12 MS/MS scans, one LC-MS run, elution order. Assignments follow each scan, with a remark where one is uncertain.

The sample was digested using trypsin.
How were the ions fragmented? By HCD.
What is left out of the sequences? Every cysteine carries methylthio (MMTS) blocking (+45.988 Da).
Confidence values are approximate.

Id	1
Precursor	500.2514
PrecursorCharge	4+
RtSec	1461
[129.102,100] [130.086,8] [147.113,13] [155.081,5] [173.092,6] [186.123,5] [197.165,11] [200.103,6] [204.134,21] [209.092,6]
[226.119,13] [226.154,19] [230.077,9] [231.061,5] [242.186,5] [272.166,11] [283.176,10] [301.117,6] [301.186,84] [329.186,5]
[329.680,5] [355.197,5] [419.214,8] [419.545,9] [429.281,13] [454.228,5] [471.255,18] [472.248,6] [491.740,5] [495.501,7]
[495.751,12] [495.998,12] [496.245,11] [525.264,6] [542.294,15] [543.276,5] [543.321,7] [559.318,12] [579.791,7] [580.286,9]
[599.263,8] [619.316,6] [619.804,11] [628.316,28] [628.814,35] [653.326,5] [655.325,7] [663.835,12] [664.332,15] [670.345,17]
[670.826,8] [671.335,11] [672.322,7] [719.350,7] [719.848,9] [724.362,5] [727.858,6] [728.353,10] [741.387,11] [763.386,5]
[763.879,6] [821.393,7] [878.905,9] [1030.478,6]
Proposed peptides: {"KLNDAQ(+0.98)APKEEDNNKPGK via the M+1 peak": "strong, 85%", "none of these": "very weak, 15%"}
PTMs: deamidation on Q6
Organism: Staphylococcus aureus
Neutral mass: 1996.976 Da (M+1 peak)
Peak identities: y1+ (147.113), y2+ (204.134), y3+ (301.186), y4+ (429.281), y5+ (543.321), y5++ (272.166), y6++ (329.186), y9+ (1030.478), y10++ (579.791), y11++ (628.316), y11+++ (419.214), y12++ (663.835), y13++ (728.353), y14++ (763.879), y15++ (821.393), b2+ (242.186), b4+ (471.255), b5+ (542.294), b6+ (671.335), b12++ (670.826), y1-H2O+ (129.102), y1-NH3+ (130.086), y2-H2O+ (186.123), y3-H2O+ (283.176), y11-H2O++ (619.316), y11-NH3++ (619.804), y12-NH3++ (655.325), y13-H2O++ (719.350), y13-NH3++ (719.848), b4-NH3+ (454.228), b5-NH3+ (525.264), b6-H2O+ (653.326), b7-H2O+ (724.362), parent-H2O++++ (495.501), parent-NH3++++ (495.751), internal PG (155.081), internal PK (226.154), internal ND (230.077), internal PKE (355.197), internal PKEED (599.263), y11+++ M+1 (419.545), parent-NH3++++ M+1 (495.998), parent-NH3++++ M+2 (496.245), y11++ M+1 (628.814), y12++ M+1 (664.332)

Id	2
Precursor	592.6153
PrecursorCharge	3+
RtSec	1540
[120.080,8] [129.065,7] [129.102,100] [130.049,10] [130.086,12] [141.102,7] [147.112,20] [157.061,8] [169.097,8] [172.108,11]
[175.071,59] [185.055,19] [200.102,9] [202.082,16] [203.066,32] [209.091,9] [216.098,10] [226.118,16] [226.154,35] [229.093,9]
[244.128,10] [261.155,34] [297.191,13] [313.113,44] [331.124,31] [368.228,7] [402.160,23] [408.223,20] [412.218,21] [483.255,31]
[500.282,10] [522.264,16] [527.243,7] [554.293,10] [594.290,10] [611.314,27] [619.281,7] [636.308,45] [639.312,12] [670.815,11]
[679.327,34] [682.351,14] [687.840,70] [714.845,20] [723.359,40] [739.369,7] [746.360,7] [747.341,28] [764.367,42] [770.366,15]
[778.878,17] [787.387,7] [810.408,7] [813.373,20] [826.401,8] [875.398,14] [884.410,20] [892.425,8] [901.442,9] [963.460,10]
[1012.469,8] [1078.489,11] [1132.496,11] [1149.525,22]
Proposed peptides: {"DSQAPKADAQQNNFNK": "very strong, 99%"}
PTMs: none
Neutral mass: 1774.824 Da
Peak identities: y1+ (147.112), y2+ (261.155), y3+ (408.223), y4+ (522.264), y5+ (636.308), y6+ (764.367), y7+ (892.425), y8+ (963.460), y9+ (1078.489), y10+ (1149.525), y11++ (639.312), y12++ (687.840), y13++ (723.359), y14++ (787.387), b2+ (203.066), b3+ (331.124), b4+ (402.160), b8+ (813.373), b9+ (884.410), b10+ (1012.469), y1-H2O+ (129.102), y1-NH3+ (130.086), y2-NH3+ (244.128), y5-NH3+ (619.281), y6-NH3+ (747.341), y7-NH3+ (875.398), y10-NH3+ (1132.496), y12-NH3++ (679.327), y13-NH3++ (714.845), y14-NH3++ (778.878), b2-H2O+ (185.055), b3-H2O+ (313.113), a2+ (175.071), internal AP-CO (141.102), internal AP (169.097), internal QA-CO (172.108), internal QA (200.102), internal SQ (216.098), internal PK (226.154), internal NN (229.093), internal APK (297.191), internal APKA (368.228), internal PKAD (412.218), internal PKADA (483.255), internal PKADAQ (611.314), imm. F (120.080)

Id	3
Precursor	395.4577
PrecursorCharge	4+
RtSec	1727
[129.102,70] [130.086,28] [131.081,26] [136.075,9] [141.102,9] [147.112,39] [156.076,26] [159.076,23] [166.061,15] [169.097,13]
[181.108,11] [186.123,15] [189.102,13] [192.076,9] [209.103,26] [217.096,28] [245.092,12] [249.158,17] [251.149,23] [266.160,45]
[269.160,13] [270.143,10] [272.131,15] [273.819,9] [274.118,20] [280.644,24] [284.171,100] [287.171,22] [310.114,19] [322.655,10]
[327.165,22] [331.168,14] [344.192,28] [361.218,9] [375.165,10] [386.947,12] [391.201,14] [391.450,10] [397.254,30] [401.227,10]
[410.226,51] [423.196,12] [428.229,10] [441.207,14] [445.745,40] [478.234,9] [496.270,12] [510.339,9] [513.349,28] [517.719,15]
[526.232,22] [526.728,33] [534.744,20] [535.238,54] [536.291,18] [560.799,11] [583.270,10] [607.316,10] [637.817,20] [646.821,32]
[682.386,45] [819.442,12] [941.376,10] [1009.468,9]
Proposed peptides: {"KGTGN(-17.03)FTAHGDIIHK": "moderate, 75%", "none of these": "very weak, 25%"}
Neutral mass: 1577.802 Da
Peak identities: y1+ (147.112), y2+ (284.171), y3+ (397.254), y4+ (510.339), y6+ (682.386), y7+ (819.442), y7++ (410.226), y7+++ (273.819), y8++ (445.745), y9++ (496.270), y12++ (646.821), b2+ (186.123), b3+ (287.171), b4+ (344.192), b5+ (441.207), b11++ (535.238), b14+++ (478.234), y1-H2O+ (129.102), y1-NH3+ (130.086), y2-H2O+ (266.160), y10-H2O++ (560.799), y12-H2O++ (637.817), b2-NH3+ (169.097), b3-H2O+ (269.160), b3-NH3+ (270.143), b4-NH3+ (327.165), b5-H2O+ (423.196), b11-H2O++ (526.232), b11-NH3++ (526.728), b12-NH3++ (583.270), parent-NH3++++ (391.201), internal GT-CO (131.081), internal GT (159.076), internal AH-CO (181.108), internal AH (209.103), internal N(-17.03)F-CO (217.096), internal N(-17.03)F (245.092), internal IH (251.149), internal HGD (310.114), parent-NH3++++ M+1 (391.450)

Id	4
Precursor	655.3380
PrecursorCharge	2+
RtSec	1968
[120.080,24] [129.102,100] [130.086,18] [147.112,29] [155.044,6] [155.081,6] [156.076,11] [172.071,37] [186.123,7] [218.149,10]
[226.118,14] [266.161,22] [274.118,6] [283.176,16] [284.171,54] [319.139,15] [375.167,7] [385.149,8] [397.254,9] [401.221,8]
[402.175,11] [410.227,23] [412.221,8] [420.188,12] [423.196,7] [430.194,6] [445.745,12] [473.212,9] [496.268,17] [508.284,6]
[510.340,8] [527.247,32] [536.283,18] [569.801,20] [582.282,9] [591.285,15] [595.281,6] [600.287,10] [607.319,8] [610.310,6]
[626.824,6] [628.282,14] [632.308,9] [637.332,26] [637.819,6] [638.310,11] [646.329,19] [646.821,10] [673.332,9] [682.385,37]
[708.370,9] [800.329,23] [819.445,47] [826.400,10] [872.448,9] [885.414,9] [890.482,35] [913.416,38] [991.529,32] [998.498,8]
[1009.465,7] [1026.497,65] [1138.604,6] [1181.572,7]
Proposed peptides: {"GNFTAHGDIIHK": "very strong, 99%"}
PTMs: none
Neutral mass: 1308.661 Da
Peak identities: y1+ (147.112), y2+ (284.171), y3+ (397.254), y4+ (510.340), y6+ (682.385), y7+ (819.445), y7++ (410.227), y8+ (890.482), y8++ (445.745), y9+ (991.529), y9++ (496.268), y10+ (1138.604), y10++ (569.801), y11++ (626.824), b2+ (172.071), b3+ (319.139), b4+ (420.188), b6+ (628.282), b8+ (800.329), b9+ (913.416), b10+ (1026.497), b11++ (582.282), y1-H2O+ (129.102), y1-NH3+ (130.086), y2-H2O+ (266.161), y7-H2O++ (401.221), b2-NH3+ (155.044), b4-H2O+ (402.175), b5-H2O+ (473.212), b10-NH3+ (1009.465), a6+ (600.287), a9+ (885.414), a10+ (998.498), parent-H2O++ (646.329), parent-NH3++ (646.821), internal HGDI (423.196), imm. F (120.080)

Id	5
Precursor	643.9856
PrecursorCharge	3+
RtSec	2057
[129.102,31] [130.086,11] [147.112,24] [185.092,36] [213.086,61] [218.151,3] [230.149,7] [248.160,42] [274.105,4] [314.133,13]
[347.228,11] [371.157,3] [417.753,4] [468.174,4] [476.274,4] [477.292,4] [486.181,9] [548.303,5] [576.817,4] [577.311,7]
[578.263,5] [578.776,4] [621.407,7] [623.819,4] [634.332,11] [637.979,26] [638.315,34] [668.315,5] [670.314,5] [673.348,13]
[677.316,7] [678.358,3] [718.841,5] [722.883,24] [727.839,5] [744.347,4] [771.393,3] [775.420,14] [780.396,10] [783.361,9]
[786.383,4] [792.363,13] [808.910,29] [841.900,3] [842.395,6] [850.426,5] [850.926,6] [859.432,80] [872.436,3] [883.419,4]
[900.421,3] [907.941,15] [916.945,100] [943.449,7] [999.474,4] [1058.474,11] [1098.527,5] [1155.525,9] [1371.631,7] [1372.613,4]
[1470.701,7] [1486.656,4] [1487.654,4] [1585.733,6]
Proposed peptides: {"PDTGDVVERGEPTTEVTK": "very strong, 99%"}
PTMs: none
Neutral mass: 1928.935 Da
Peak identities: y1+ (147.112), y2+ (248.160), y3+ (347.228), y4+ (476.274), y6+ (678.358), y7+ (775.420), y11++ (623.819), y12++ (673.348), y13++ (722.883), y14++ (780.396), y15++ (808.910), y16++ (859.432), y17++ (916.945), b2+ (213.086), b3+ (314.133), b4+ (371.157), b5+ (486.181), b11+ (1155.525), b11++ (578.263), b13++ (677.316), b14++ (727.839), b15++ (792.363), b16++ (841.900), y1-H2O+ (129.102), y1-NH3+ (130.086), y2-H2O+ (230.149), y14-H2O++ (771.393), y16-H2O++ (850.426), y16-NH3++ (850.926), y17-H2O++ (907.941), b5-H2O+ (468.174), b13-H2O++ (668.315), b14-H2O++ (718.841), b15-H2O++ (783.361), b17-H2O++ (883.419), a2+ (185.092), parent-H2O+++ (637.979), internal DTG (274.105), parent-H2O+++ M+1 (638.315), b16++ M+1 (842.395)

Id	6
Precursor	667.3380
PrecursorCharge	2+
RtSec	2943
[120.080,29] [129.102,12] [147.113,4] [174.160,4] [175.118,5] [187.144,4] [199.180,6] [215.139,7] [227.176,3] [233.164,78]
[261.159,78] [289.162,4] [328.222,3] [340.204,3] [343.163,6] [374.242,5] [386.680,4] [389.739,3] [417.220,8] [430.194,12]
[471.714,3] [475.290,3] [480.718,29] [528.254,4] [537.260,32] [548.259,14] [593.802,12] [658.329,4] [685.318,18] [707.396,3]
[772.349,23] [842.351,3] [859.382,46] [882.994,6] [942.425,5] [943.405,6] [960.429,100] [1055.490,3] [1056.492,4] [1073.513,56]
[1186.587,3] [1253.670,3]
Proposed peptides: {"FLITSSHMQNR": "very strong, 99%"}
PTMs: none
Neutral mass: 1332.661 Da
Peak identities: y1+ (175.118), y2+ (289.162), y3+ (417.220), y4+ (548.259), y5+ (685.318), y5++ (343.163), y6+ (772.349), y6++ (386.680), y7+ (859.382), y7++ (430.194), y8+ (960.429), y8++ (480.718), y9+ (1073.513), y9++ (537.260), y10+ (1186.587), y10++ (593.802), b2+ (261.159), b3+ (374.242), b4+ (475.290), y7-NH3+ (842.351), y8-H2O+ (942.425), y8-NH3+ (943.405), y8-H2O++ (471.714), y9-NH3+ (1056.492), y9-H2O++ (528.254), a2+ (233.164), parent-H2O++ (658.329), internal IT-CO (187.144), internal LI-CO (199.180), internal IT (215.139), internal LI (227.176), internal LIT (328.222), imm. F (120.080)

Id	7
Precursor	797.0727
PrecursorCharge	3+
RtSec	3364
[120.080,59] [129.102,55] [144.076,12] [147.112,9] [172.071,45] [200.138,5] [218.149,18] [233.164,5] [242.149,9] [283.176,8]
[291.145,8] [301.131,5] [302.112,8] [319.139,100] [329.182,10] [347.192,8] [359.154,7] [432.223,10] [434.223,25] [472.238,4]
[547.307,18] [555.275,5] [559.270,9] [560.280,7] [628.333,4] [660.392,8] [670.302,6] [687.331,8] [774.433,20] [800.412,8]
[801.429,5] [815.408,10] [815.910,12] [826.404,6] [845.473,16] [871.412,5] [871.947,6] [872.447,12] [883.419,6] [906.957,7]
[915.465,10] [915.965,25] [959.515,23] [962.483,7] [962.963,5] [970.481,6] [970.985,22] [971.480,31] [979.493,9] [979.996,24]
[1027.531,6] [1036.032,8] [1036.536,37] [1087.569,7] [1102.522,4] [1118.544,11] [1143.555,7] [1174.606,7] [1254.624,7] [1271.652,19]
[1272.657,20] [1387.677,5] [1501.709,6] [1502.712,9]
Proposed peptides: {"NGFIQSLKDDPSQSPN(+0.98)LLSEAK": "weak, 45%", "NGFIQSLKDDPSQ(+0.98)SPNLLSEAK": "very weak, 25%", "none of these": "very weak, 30%"}
Neutral mass: 2388.196 Da
Peak identities (first sequence): y1+ (147.112), y2+ (218.149), y3+ (347.192), y4+ (434.223), y5+ (547.307), y6+ (660.392), y9+ (959.515), y10+ (1087.569), y11+ (1174.606), y12+ (1271.652), y14+ (1501.709), y15++ (815.408), y16++ (871.947), y17++ (915.465), y18++ (979.493), y19++ (1036.032), b2+ (172.071), b3+ (319.139), b4+ (432.223), b5+ (560.280), b10+ (1118.544), y1-H2O+ (129.102), y2-H2O+ (200.138), y3-H2O+ (329.182), y12-NH3+ (1254.624), y17-NH3++ (906.957), y18-H2O++ (970.481), y18-NH3++ (970.985), y19-NH3++ (1027.531), b3-H2O+ (301.131), b3-NH3+ (302.112), a2+ (144.076), a3+ (291.145), internal IQ (242.149), internal KDD (359.154), internal LKDD (472.238), imm. F (120.080), y15++ M+1 (815.910), y16++ M+1 (872.447), y18-NH3++ M+1 (971.480), y12+ M+1 (1272.657), y14+ M+1 (1502.712)

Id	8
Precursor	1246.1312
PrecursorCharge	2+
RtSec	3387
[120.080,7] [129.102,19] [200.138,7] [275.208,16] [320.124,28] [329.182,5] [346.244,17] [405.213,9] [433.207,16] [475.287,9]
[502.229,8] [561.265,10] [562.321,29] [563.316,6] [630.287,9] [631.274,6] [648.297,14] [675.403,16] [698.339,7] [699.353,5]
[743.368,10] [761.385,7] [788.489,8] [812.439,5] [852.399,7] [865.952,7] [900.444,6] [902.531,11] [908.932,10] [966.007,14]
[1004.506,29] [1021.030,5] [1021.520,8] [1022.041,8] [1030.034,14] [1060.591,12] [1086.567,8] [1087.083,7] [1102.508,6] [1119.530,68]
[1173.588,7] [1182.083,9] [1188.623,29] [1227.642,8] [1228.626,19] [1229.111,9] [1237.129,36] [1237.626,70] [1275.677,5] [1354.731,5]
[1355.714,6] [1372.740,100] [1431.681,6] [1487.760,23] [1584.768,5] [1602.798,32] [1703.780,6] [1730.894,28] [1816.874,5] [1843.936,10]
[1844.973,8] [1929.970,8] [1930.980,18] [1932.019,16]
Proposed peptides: {"N(+0.98)GFIQSLKDDPSQSANLLSEAKK": "very strong, 99%"}
PTMs: deamidation on N1
Neutral mass: 2490.248 Da
Peak identities: y2+ (275.208), y3+ (346.244), y4+ (475.287), y5+ (562.321), y6+ (675.403), y7+ (788.489), y8+ (902.531), y10+ (1060.591), y12+ (1275.677), y13+ (1372.740), y14+ (1487.760), y15+ (1602.798), y16+ (1730.894), y16++ (865.952), y18+ (1930.980), y18++ (966.007), y19++ (1030.034), y20++ (1086.567), y22++ (1188.623), b3+ (320.124), b4+ (433.207), b5+ (561.265), b6+ (648.297), b7+ (761.385), b9+ (1004.506), b10+ (1119.530), b13+ (1431.681), b16+ (1703.780), b16++ (852.399), b17+ (1816.874), b17++ (908.932), b18+ (1929.970), y1-H2O+ (129.102), y13-H2O+ (1354.731), y13-NH3+ (1355.714), y15-H2O+ (1584.768), y19-H2O++ (1021.030), y19-NH3++ (1021.520), b6-H2O+ (630.287), b6-NH3+ (631.274), b7-H2O+ (743.368), b10-NH3+ (1102.508), a4+ (405.213), parent-H2O++ (1237.129), parent-NH3++ (1237.626), internal AK (200.138), internal IQS (329.182), imm. F (120.080)

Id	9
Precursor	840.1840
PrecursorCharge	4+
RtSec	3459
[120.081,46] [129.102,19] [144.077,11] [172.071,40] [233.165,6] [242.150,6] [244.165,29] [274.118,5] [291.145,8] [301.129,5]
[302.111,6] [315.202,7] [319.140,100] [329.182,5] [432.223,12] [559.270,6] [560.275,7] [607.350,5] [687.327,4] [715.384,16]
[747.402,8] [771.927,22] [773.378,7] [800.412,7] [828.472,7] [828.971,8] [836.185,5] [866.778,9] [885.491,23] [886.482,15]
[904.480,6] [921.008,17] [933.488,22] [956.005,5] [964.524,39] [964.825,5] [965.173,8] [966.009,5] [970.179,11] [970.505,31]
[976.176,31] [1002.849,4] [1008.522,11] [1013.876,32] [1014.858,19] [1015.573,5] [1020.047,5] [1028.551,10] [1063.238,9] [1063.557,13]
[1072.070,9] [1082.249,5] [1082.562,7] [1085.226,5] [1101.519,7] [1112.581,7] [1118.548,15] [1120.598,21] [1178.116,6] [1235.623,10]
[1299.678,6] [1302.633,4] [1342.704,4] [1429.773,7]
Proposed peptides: {"NGFIQSLKDDPSQSNNLLGEAQKLNDSQAPK via the M+1 peak": "moderate, 70%", "NGFIQSLKDDPSQSNN(+0.98)LLGEAQKLNDSQAPK": "very weak, 5%", "NGFIQSLKDDPSQSN(+0.98)NLLGEAQKLNDSQAPK": "very weak, 5%", "none of these": "very weak, 20%"}
Neutral mass: 3356.707 Da (M+1 peak)
Peak identities (first sequence): y2+ (244.165), y3+ (315.202), b2+ (172.071), b3+ (319.140), b4+ (432.223), b10+ (1118.548), b12+ (1302.633), b24+++ (866.778), y1-H2O+ (129.102), b3-H2O+ (301.129), b3-NH3+ (302.111), b10-NH3+ (1101.519), a2+ (144.077), a3+ (291.145), internal IQS (329.182), imm. F (120.081)

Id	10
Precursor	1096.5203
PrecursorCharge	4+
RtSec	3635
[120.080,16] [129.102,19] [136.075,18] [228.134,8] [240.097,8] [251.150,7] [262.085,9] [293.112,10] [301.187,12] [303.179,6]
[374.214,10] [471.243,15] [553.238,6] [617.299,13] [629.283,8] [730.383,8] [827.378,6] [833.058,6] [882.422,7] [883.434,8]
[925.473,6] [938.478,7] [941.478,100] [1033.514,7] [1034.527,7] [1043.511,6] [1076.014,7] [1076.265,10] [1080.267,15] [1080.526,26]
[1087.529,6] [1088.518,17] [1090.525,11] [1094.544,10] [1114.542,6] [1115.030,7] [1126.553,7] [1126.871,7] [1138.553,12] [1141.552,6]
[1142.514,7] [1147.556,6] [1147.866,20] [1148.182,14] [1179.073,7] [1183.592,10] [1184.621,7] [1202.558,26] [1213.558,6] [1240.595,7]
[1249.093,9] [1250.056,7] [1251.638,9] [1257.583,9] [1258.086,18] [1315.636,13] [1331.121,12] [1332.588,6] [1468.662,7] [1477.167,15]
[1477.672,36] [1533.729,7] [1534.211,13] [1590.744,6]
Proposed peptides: {"LNDSQAPKADAQQNNFNKDQQSAFYEILNM(+15.99)PNLNEAQR via the M+2 peak": "moderate, 70%", "none of these": "very weak, 30%"}
Neutral mass: 4382.052 Da (M+2 peak)
Peak identities: y2+ (303.179), y3+ (374.214), y5+ (617.299), y6+ (730.383), y8+ (941.478), y8++ (471.243), y9+ (1088.518), y10+ (1202.558), y11+ (1315.636), y19++ (1141.552), b2+ (228.134), b6+ (629.283), b9+ (925.473), b23++ (1257.583), b24++ (1331.121), b26++ (1477.167), y10-CH4SO+ (1138.553), y11-CH4SO+ (1251.638), b22-NH3++ (1213.558), b26-NH3++ (1468.662), internal NM(+15.99) (262.085), internal YE (293.112), imm. F (120.080), imm. Y (136.075), b23++ M+1 (1258.086), b26++ M+1 (1477.672)

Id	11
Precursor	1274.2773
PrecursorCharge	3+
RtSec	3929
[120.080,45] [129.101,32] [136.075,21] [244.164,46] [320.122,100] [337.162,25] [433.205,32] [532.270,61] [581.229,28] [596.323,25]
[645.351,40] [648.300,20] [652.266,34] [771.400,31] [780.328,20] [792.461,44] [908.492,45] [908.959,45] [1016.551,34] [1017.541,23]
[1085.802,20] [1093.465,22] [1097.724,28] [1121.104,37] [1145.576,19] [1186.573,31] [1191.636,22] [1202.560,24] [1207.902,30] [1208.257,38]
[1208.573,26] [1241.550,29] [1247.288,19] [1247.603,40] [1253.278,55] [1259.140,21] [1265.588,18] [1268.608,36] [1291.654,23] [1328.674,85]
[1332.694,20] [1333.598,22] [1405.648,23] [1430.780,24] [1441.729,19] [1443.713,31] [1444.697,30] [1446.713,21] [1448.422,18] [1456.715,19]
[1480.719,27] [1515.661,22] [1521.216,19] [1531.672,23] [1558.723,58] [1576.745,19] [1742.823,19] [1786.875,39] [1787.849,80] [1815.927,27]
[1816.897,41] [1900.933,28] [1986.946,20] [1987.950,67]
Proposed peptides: {"AQHDEAQQNAFYQVLNM(+15.99)PN(+0.98)LNADQRN(+0.98)GFIQSLK": "weak, 50%", "AQHDEAQQNAFYQVLNM(+15.99)PNLN(+0.98)ADQRN(+0.98)GFIQSLK": "very weak, 35%", "none of these": "very weak, 15%"}
Organism: Staphylococcus aureus
Neutral mass: 3819.810 Da
Peak identities (first sequence): y7+ (792.461), y10+ (1191.636), y10++ (596.323), y16+ (1816.897), y16++ (908.959), y20++ (1145.576), y26++ (1521.216), y30++ (1742.823), y31+++ (1207.902), b3+ (337.162), b5+ (581.229), b6+ (652.266), b7+ (780.328), b10+ (1093.465), b13+ (1531.672), y1-H2O+ (129.101), y27-NH3++ (1576.745), parent-NH3+++ (1268.608), internal N(+0.98)GF (320.122), internal N(+0.98)GFI (433.205), imm. F (120.080), imm. Y (136.075)

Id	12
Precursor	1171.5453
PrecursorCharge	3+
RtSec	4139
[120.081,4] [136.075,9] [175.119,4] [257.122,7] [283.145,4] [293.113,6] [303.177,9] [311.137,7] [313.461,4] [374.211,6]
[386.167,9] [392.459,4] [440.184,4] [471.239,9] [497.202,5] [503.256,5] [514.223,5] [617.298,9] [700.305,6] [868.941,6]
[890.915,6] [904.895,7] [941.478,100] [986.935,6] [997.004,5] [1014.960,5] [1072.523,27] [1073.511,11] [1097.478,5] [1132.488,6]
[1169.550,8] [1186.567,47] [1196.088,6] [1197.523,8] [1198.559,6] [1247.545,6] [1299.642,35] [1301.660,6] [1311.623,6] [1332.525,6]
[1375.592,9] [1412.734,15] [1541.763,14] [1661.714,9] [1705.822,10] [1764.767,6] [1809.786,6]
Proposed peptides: {"ADAQQNN(+0.98)FNKDQQSAFYEILNMPNLNEAQR": "very weak, 35%", "ADAQQNNFN(+0.98)KDQQSAFYEILNMPNLNEAQR": "very weak, 30%", "ADAQQN(+0.98)NFNKDQQSAFYEILNMPNLNEAQR": "very weak, 25%", "ADAQQNNFNKDQ(+0.98)QSAFYEILNMPNLNEAQR": "very weak, 5%"}
Neutral mass: 3511.614 Da
Peak identities (first sequence): y1+ (175.119), y2+ (303.177), y3+ (374.211), y4+ (503.256), y5+ (617.298), y8+ (941.478), y8++ (471.239), y9+ (1072.523), y10+ (1186.567), y11+ (1299.642), y12+ (1412.734), y13+ (1541.763), b4+ (386.167), b5+ (514.223), b10+ (1132.488), b11+ (1247.545), b12+ (1375.592), b15+ (1661.714), b16++ (904.895), y10-NH3+ (1169.550), b5-NH3+ (497.202), internal QQ (257.122), internal FY-CO (283.145), internal YE (293.113), internal FY (311.137), internal FYE (440.184), imm. F (120.081), imm. Y (136.075)